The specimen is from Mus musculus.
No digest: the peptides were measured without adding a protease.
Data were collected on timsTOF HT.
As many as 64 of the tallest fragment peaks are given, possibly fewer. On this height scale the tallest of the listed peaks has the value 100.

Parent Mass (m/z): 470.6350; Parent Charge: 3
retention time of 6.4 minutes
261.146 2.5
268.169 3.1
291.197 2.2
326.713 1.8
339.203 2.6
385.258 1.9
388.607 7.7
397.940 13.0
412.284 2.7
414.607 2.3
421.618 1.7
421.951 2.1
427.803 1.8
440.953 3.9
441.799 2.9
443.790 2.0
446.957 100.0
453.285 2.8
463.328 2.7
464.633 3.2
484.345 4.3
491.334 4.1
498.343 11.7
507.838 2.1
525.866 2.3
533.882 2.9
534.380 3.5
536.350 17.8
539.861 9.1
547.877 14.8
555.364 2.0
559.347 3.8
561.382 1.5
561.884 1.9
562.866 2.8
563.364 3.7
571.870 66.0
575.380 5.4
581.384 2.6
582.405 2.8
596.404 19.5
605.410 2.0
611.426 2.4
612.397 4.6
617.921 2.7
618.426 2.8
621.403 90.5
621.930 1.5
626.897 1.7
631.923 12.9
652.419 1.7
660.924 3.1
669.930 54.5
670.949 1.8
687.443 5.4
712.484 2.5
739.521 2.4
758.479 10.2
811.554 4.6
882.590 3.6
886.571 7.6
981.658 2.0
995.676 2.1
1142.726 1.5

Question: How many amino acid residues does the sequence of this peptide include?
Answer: Residues: 14.

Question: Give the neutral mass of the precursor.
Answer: Neutral mass = 3 × (m/z − 1.00728) = 1408.883 Da.

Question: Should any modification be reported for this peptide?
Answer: No, nothing to report.

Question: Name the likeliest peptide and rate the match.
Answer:
- APVAGKKAKKGILE, 99%

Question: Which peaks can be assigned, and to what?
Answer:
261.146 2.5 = y2
268.169 3.1 = b3
291.197 2.2 = n/a
326.713 1.8 = b7(2+)
339.203 2.6 = b4
385.258 1.9 = internal AGKK
388.607 7.7 = n/a
397.940 13.0 = n/a
412.284 2.7 = n/a
414.607 2.3 = y12(3+)
421.618 1.7 = n/a
421.951 2.1 = n/a
427.803 1.8 = n/a
440.953 3.9 = n/a
441.799 2.9 = n/a
443.790 2.0 = y8(2+)
446.957 100.0 = y13(3+)
453.285 2.8 = internal PVAGK
463.328 2.7 = n/a
464.633 3.2 = prec-H2O(3+)
484.345 4.3 = n/a
491.334 4.1 = n/a
498.343 11.7 = n/a
507.838 2.1 = y9(2+)
525.866 2.3 = n/a
533.882 2.9 = n/a
534.380 3.5 = n/a
536.350 17.8 = y10(2+)
539.861 9.1 = n/a
547.877 14.8 = n/a
555.364 2.0 = n/a
559.347 3.8 = y5
561.382 1.5 = n/a
561.884 1.9 = n/a
562.866 2.8 = y11-H2O(2+)
563.364 3.7 = y11-H2O(2+) M+1
571.870 66.0 = y11(2+)
575.380 5.4 = b12(2+)
581.384 2.6 = n/a
582.405 2.8 = n/a
596.404 19.5 = n/a
605.410 2.0 = n/a
611.426 2.4 = n/a
612.397 4.6 = y12-H2O(2+)
617.921 2.7 = n/a
618.426 2.8 = n/a
621.403 90.5 = y12(2+)
621.930 1.5 = n/a
626.897 1.7 = n/a
631.923 12.9 = b13(2+)
652.419 1.7 = b7
660.924 3.1 = y13-H2O(2+)
669.930 54.5 = y13(2+)
670.949 1.8 = n/a
687.443 5.4 = y6
712.484 2.5 = n/a
739.521 2.4 = n/a
758.479 10.2 = y7
811.554 4.6 = n/a
882.590 3.6 = n/a
886.571 7.6 = y8
981.658 2.0 = n/a
995.676 2.1 = n/a
1142.726 1.5 = y11